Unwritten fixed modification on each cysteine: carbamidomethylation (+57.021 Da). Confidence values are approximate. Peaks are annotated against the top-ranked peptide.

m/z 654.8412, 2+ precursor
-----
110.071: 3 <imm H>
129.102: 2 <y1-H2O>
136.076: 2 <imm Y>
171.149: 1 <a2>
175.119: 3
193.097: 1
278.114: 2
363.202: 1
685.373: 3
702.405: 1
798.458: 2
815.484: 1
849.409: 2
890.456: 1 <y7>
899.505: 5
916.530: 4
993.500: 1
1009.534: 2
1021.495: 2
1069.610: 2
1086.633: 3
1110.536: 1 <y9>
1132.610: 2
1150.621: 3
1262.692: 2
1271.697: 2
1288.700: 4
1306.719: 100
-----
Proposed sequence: VVYGHGWYLSK
Certainty: 60%
Runners-up: n/a
Observed mass: 1307.668 Da
Apparently also in the isolation window: GYGITLGNSLRR (2+, m/z 653.86): y1 175.12, b3 278.11, y6 702.41, y7 815.48, y8 916.53, y10 1086.63, b11 1132.61

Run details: Cell-free extracts and soluble and membrane fractions from cultures grown on H2 with tetrachloroethene were analysed by discovery shotgun proteomics. These runs guided peptide selection for a targeted, heavy-peptide quantification. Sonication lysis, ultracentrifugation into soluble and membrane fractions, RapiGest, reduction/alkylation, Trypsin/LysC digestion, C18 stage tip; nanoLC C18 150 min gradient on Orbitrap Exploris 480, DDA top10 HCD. The sample was digested using trypsin. The instrument was Orbitrap Exploris 480.